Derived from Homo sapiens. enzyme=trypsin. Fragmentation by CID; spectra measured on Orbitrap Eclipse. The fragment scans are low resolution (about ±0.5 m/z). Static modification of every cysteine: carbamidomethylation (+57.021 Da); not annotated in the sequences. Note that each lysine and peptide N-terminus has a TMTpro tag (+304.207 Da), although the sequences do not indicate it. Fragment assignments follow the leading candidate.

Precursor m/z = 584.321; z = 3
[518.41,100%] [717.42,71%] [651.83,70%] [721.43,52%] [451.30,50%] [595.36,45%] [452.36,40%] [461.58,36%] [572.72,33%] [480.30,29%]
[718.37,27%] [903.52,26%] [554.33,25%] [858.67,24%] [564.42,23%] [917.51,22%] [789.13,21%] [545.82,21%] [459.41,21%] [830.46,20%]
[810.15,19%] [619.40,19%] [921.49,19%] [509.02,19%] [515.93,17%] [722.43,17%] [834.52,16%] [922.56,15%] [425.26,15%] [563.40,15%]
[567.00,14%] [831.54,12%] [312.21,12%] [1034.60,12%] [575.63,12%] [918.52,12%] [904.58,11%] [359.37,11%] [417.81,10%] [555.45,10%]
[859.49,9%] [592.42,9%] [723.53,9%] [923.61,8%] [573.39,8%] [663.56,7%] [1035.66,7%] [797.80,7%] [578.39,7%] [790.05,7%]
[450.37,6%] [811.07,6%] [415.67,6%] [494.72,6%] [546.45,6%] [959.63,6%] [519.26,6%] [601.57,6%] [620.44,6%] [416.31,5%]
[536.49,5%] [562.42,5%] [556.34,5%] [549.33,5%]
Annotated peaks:
  312.21 y2 +HR
  425.26 y3 +L
  554.33 y4 +E
  717.42 y5 +Y
  359.37 y5^2
  830.46 y6 +L
  415.67 y6^2
  917.51 y7 +S
  459.41 y7^2
  515.93 y8^2 +L
  592.42 b2 +TW
  721.43 b3 +E
  834.52 b4 +L
  921.49 b5 +S
  461.58 b5^2
  1034.60 b6 +L
  789.13 b10^2
  450.37 y7-18^2
  903.52 b5-18
  509.02 b6-18^2
  564.42 a2
  578.39 p-18^3
  555.45 y4 M+1
  718.37 y5 M+1
  722.43 b3 M+1
  831.54 y6 M+1
  904.58 b5-18 M+1
  918.52 y7 M+1
  1035.66 b6 M+1
Proposed sequence: TWELSLYELHR
Certainty: very high, 99%
Elemental formula: C75[13C]7H124N18[15N]2O22; Intensity explained: 47%; Bonds covered: 9 of 10; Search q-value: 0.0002; Protein match: E3 ubiquitin-protein ligase RING1 (RING1, Q06587); Organism: Homo sapiens; Precursor neutral mass: 1749.941 Da